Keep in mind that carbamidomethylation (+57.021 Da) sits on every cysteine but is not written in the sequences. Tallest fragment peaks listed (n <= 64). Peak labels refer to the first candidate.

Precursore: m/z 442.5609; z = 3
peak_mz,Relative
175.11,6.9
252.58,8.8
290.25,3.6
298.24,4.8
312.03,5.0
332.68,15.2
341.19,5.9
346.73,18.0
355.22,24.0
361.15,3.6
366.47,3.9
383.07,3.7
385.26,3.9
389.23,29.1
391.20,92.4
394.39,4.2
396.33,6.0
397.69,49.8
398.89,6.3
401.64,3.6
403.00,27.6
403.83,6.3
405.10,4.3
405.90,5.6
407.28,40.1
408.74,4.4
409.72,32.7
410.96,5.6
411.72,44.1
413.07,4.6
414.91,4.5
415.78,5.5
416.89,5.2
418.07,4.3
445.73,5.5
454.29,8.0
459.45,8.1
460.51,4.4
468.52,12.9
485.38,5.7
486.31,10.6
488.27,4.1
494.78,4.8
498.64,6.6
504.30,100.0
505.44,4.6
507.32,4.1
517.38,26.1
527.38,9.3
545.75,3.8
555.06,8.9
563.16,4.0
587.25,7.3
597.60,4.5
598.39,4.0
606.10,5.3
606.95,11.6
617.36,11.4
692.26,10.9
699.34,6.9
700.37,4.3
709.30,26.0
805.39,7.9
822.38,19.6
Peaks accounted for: 175.11 = y1 | 391.20 = y3 | 504.30 = y4 | 252.58 = y4²⁺ | 617.36 = y5 | 414.91 = y7²⁺ | 494.78 = y8²⁺ | 606.95 = y10²⁺ | 298.24 = b5²⁺ | 709.30 = b6 | 355.22 = b6²⁺ | 822.38 = b7 | 411.72 = b7²⁺ | 468.52 = b8²⁺ | 692.26 = b6-NH3 | 459.45 = b8-H2O²⁺ | 505.44 = y4 isotope
Possible sequences:
  ISHCPNILTDR (prob. 99%)
Modifications: only the fixed ones | Elemental formula: C55H92N18O18S | Calculated monoisotopic mass: 1324.6558 Da | Precursor mass error: +3.8 ppm | Cleavages seen: 8 of 10 | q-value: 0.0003 | Order not shown by the fragments: S2-H3, T9-D10

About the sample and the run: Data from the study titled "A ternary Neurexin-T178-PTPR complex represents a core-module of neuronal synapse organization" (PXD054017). The study covers Mus musculus and Rattus norvegicus. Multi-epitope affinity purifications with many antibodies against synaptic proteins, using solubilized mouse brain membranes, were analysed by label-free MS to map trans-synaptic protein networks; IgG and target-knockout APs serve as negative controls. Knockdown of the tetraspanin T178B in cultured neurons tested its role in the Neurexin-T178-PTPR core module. Experimental condition: material: brain membrane fraction; treatment: affinity purification with anti-CAC1E; method: Orbitrap Elite, CID top10. Peptides were produced with trypsin as the protease. The peptide ions were fragmented by CID. Fragment m/z values are accurate only to about 0.5.